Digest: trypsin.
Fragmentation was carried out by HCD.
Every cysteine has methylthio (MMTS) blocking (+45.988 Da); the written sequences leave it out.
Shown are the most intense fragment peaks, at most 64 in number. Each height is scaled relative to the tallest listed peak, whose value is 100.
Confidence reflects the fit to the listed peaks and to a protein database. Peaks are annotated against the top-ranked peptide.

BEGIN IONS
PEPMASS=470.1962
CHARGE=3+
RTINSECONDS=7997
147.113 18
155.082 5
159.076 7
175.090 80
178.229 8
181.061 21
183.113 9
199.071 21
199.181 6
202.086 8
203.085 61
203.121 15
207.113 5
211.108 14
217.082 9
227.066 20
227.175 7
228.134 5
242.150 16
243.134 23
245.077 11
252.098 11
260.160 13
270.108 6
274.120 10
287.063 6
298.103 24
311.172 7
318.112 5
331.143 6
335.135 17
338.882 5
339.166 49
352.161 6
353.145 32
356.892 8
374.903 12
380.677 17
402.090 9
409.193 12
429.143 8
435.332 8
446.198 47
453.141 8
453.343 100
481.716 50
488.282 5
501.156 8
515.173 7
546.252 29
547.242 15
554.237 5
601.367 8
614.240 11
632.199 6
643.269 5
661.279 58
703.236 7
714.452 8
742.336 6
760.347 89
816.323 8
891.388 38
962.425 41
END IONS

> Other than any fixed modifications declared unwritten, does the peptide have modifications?
The answer is no.

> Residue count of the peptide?
Residues: 12.

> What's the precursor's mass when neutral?
The value is 1407.567 Da, the product of (m/z − 1.00728) and 3.

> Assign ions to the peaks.
y1 147.113, y3 409.193, y4 546.252, y5 661.279, y5²⁺ 331.143, y6 760.347, y6²⁺ 380.677, y7 891.388, y7²⁺ 446.198, y8 962.425, y8²⁺ 481.716, y9²⁺ 547.242, b2 245.077, y5-H2O 643.269, y6-H2O 742.336, b2-H2O 227.066, b3-H2O 298.103, b4-H2O 429.143, a2 217.082, int(AM-CO) 175.090, int(AM) 203.085, int(AMA) 274.120, int(HC) 287.063, int(DAM) 318.112, int(VDH) 352.161, int(DHC) 402.090, int(VDHC) 501.156, int(DHCL) 515.173

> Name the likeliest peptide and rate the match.
EDAMAMVDHCLK (prob. 99%)